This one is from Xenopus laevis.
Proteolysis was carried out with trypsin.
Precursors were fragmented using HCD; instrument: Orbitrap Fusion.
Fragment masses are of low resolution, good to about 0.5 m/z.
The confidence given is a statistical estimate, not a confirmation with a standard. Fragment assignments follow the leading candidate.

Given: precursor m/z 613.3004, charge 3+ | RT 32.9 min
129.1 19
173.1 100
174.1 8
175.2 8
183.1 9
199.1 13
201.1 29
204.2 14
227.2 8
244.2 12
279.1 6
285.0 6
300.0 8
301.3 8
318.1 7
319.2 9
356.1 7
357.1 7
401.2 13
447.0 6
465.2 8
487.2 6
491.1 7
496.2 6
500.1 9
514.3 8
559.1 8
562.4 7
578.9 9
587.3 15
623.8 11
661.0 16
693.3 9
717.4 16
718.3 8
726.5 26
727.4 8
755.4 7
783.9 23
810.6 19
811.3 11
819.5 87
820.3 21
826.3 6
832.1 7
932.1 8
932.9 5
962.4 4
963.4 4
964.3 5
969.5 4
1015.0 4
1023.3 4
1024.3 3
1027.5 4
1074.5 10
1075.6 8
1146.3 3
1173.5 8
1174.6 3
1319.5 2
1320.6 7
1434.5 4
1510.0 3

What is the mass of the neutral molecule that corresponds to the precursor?
1836.879 Da, where the mass equals 3 times (m/z − 1.00728).

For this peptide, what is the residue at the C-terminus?
It is lysine (K).

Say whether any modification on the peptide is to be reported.
No modifications to list.

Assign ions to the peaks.
204.2 (y2 +GK) | 319.2 (y3 +D) | 717.4 (y6 +RNK) | 1074.5 (y9 +NQD) | 1173.5 (y10 +V) | 587.3 (y10^2) | 1320.6 (y11 +F) | 661.0 (y11^2) | 726.5 (y12^2 +M) | 783.9 (y13^2 +D) | 819.5 (y14^2 +A) | 201.1 (b2 +SI) | 129.1 (y1-H2O) | 810.6 (y14-H2O^2) | 183.1 (b2-H2O) | 173.1 (a2) | 244.2 (a3) | 718.3 (y6 M+1) | 1075.6 (y9 M+1) | 1174.6 (y10 M+1)

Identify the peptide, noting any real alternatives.
SIADMFVNQDRNKDGK [confident, 99%]

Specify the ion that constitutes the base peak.
The peak at m/z 173.1 belongs to a2, i.e. the first 2 residues (SI), charge 1+, minus CO.

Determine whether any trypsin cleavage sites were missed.
Missed sites: 2, after R11 and K13.

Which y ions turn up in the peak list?
y2, y3, y6, y9, y10, y11, y12, y13 and y14.

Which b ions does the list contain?
b2.